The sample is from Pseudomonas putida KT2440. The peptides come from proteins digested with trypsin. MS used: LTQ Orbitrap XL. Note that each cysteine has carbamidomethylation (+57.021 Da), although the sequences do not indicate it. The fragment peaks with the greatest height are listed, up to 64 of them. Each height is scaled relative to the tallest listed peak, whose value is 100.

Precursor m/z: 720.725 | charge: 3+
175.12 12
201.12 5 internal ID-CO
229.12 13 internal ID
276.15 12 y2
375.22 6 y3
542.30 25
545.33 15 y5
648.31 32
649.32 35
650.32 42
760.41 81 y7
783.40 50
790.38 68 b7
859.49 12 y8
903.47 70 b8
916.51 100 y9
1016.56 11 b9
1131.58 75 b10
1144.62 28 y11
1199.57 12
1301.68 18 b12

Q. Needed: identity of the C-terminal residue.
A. Lysine, symbol K.

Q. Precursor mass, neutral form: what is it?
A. 2159.153 Da, where the mass equals 3 times (m/z − 1.00728).

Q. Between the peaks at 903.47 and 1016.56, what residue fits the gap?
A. The peaks are 113.09 apart, matching leucine or isoleucine (L/I) with residue mass 113.08.

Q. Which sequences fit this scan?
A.
  GIYRNGEIIDLGVSQGLVEK, very high, 99%

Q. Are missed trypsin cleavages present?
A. The enzyme failed to cut after R4, giving a count of 1.